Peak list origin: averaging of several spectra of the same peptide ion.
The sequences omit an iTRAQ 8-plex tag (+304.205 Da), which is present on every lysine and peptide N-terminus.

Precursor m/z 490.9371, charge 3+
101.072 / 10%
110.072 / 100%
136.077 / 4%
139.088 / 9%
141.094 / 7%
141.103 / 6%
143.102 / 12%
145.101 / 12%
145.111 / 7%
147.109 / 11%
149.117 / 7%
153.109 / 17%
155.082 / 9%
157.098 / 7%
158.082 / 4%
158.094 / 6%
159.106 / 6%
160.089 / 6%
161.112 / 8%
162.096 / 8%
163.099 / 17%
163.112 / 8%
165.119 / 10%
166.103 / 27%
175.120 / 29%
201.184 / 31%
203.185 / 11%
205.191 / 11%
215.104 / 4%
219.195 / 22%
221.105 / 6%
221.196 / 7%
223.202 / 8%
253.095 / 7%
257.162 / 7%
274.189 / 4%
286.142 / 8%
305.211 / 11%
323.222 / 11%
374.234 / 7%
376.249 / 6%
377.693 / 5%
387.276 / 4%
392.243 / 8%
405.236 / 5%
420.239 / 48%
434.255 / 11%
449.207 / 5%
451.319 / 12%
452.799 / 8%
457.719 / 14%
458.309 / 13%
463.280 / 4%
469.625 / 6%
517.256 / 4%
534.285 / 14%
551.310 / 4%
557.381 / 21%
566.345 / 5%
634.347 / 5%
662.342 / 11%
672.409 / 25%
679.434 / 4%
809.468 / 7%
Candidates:
1) N[Deamidated]NQHDVAIVR (0.95)
2) NN[Deamidated]QHDVAIVR (0.05)
The peaks do not settle the modification site.
Bond coverage: 9 of 9
Source protein: 2-oxoglutarate dehydrogenase E1 component (sucA, P0AFG3)
Position in protein: 835-844
Taxon: Escherichia coli
Ions assigned (first sequence): 101.072 -> immonium Q | 110.072 -> immonium H | 158.094 -> y1-NH3 | 175.120 -> y1 | 215.104 -> int. DV | 253.095 -> int. HD | 257.162 -> y2-NH3 | 274.189 -> y2 | 286.142 -> int. DVA | 305.211 -> tag ion | 387.276 -> y3 | 392.243 -> a1 | 405.236 -> y7++ | 420.239 -> b1 | 449.207 -> b5-NH3++ | 457.719 -> b5++ | 458.309 -> y4 | 517.256 -> b2-NH3 | 534.285 -> b2 | 557.381 -> y5 | 634.347 -> a3 | 662.342 -> b3 | 672.409 -> y6 | 809.468 -> y7

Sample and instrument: The analysed material came from Escherichia coli. Fragmentation was done with HCD.